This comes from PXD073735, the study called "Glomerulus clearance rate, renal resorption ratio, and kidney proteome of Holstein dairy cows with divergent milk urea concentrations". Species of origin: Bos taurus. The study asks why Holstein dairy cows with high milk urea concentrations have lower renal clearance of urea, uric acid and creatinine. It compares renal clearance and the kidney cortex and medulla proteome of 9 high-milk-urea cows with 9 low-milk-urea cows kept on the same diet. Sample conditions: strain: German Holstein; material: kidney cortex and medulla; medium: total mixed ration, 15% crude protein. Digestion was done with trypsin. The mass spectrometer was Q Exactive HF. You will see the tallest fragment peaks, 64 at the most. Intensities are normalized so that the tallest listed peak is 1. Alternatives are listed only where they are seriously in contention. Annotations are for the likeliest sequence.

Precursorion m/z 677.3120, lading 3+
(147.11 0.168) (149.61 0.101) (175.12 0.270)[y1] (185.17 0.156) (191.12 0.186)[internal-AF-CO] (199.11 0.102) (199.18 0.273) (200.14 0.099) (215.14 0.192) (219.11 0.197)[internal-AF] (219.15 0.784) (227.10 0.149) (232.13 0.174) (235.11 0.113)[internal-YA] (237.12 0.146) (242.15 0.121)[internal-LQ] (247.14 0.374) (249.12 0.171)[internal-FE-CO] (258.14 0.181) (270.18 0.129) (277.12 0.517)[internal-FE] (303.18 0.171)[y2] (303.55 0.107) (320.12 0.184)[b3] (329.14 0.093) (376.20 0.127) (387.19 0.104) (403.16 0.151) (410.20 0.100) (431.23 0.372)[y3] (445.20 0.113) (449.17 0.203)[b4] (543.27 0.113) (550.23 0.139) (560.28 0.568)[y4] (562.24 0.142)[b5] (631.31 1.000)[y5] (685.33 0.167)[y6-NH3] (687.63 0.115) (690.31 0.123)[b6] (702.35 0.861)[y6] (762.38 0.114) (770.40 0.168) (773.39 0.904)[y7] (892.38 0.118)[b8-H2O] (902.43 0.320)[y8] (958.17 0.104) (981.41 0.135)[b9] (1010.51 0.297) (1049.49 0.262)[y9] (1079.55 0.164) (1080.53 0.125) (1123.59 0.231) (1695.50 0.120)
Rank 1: GDFELQGYAFEAAAEQQR
Conf.: confident
Modified residues: none; Formula: C89H128N24O31; Matched intensity: 56%; Source protein: Beta-ureidopropionase 1 (UPB1, A0A3Q1MFR9); Observed mass: 2028.914 Da; Stretches of unproven order: G1-F3, G7-A9